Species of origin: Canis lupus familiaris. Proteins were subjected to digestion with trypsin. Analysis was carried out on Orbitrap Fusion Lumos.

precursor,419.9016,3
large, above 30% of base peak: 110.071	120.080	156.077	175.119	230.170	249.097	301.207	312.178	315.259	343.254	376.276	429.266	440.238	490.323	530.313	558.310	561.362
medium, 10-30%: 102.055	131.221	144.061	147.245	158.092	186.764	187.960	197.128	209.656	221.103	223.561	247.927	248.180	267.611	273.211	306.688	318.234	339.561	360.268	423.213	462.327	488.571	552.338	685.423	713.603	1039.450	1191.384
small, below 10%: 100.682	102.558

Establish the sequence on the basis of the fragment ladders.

The uncharged mass of the precursor at m/z 419.9016 (3+) is 1256.683 Da.

y series, read from the C-terminus, beginning at water plus a proton (19.018):
y1 175.119: +156.101 = R
y2 312.178: +137.059 = H
y3 440.238: +128.060 = Q
Intact peptide (MH+) less the final y ion: 817.45 = residues left unassigned

Stepping through the b ions from the N-terminus, beginning from a proton (1.007):
b1 301.207: +300.200 = A with the terminal +229.16
b2 429.266: +128.059 = Q
b3 558.310: +129.044 = E

The complement of y 440.238 lies 260.15 from b 558.310: a gap that could be F + L/I

The steps fix (+229.16)-AQE{260.15}QHR, where a mass stands for residues that they leave open.

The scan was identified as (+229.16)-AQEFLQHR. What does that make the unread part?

- FL: calculated 260.152, observed 260.15
The whole peptide comes to 1256.683 Da, against 1256.683 measured.

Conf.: 0.98
Ions assigned: immonium F 120.080; whole tag 230.170; b_2+ 429.266; y_1+ 175.119; b_3+ 558.310; b_1+ 301.207; immonium H 110.071; y_2+ 312.178; y_3+ 440.238; a_3+ 530.313; a_1+ 273.211; immonium E 102.055; y_1-NH3+ 158.092; y_3-NH3+ 423.213